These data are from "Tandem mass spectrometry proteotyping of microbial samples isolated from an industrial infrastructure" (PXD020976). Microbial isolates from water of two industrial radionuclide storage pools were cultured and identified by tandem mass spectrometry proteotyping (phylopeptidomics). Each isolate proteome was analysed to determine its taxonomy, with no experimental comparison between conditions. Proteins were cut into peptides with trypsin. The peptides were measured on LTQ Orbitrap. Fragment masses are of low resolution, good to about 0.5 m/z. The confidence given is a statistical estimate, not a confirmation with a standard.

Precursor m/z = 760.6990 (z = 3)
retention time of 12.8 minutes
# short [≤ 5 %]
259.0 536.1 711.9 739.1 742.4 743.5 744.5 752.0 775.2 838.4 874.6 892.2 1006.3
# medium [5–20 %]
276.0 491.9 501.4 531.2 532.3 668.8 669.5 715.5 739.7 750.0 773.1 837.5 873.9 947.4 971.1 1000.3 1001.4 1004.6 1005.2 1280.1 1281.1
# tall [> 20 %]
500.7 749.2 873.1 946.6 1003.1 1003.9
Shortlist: {"FQLM[Oxidation]AEDDQADPKTGTAVAQK": 0.99}
Modified residues: oxidation on M4; Elemental formula: C96H154N26O36S; Residues whose order the peaks leave open: F1-Q2, E6-D7, D8-D11, P12-K13, T14-K21
Ions assigned: b2+ at 276.0, y10++ at 500.7, b4+ at 536.1, y14++ at 715.5, y8+ at 775.2, y16++ at 837.5, y17++ at 873.1, y18++ at 946.6, y10+ at 1000.3, y10+ M+1 at 1001.4, y19++ or b19++ at 1003.1, b11+ at 1280.1, b11+ M+1 at 1281.1